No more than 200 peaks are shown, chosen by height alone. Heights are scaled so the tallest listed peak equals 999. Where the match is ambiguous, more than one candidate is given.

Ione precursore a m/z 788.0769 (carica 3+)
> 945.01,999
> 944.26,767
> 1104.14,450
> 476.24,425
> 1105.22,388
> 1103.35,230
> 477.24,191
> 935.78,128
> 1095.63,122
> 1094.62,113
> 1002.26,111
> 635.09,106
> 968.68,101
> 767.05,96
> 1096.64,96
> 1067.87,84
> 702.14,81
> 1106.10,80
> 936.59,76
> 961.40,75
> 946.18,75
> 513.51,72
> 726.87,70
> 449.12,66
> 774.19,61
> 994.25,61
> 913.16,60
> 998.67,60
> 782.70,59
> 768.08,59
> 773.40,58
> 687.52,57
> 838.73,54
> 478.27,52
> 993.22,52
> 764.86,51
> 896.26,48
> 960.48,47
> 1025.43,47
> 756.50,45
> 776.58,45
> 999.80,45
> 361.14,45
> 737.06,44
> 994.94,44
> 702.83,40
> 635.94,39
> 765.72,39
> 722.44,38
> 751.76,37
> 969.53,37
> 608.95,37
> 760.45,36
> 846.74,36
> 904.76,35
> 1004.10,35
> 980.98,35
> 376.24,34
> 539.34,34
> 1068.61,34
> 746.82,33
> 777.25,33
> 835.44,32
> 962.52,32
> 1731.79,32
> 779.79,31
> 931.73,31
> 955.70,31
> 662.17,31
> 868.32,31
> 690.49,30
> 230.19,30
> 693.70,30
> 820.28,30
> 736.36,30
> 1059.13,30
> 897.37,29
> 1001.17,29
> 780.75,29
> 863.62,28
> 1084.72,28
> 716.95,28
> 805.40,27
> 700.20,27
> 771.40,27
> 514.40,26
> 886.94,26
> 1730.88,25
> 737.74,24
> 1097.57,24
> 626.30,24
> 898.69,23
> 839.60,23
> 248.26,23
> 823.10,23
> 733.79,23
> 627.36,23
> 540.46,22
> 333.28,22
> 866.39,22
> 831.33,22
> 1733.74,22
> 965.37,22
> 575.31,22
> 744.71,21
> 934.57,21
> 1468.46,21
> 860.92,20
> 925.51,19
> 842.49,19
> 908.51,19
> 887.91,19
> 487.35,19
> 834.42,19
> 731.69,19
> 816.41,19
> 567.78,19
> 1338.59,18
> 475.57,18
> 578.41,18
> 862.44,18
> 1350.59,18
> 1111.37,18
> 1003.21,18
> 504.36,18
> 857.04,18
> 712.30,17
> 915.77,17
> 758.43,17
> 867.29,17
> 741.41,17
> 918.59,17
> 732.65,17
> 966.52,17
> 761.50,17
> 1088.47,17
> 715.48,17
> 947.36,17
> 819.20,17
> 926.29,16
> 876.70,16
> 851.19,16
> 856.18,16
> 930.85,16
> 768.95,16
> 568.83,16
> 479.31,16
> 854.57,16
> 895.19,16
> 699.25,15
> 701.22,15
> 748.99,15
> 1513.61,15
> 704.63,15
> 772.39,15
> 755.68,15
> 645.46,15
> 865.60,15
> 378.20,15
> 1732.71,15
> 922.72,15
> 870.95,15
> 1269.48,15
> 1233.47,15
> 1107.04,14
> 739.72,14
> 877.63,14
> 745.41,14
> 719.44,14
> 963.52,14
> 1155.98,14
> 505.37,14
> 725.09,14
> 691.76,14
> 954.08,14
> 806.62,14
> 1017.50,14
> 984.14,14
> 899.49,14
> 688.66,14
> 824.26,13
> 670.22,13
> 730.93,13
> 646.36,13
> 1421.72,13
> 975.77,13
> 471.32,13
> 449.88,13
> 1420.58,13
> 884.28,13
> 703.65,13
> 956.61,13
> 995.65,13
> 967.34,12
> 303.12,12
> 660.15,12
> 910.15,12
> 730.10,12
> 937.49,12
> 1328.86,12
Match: [+229.1629]-MDPNFMENEEK[+229.1629]YK[+229.1629]
Confidence: secure
Other candidates: -
Modifications: a TMT 6/10/11-plex tag on the N-terminus, a TMT 6/10/11-plex tag on K11 and a TMT 6/10/11-plex tag on K13; Precursor error: +5.7 ppm; Intensity explained: 18%; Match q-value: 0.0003; Observed mass: 2361.209 Da
Annotated peaks: [(333.28, "a1"), (361.14, "b1"), (376.24, "y1"), (476.24, "b2"), (539.34, "y2"), (635.09, "y6^2+"), (935.78, "y11-NH3^2+"), (944.26, "y11^2+"), (965.37, "b6"), (966.52, "b6 iso1"), (1094.62, "b7")]

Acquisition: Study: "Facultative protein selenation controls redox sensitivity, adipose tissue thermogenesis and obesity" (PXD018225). The biological source of the sample is Mus musculus. Proteins were cut into peptides with trypsin. Fragment spectra were generated by CID and measured on LTQ Orbitrap Velos. Fragments were measured at unit resolution, so match them within 0.5 m/z.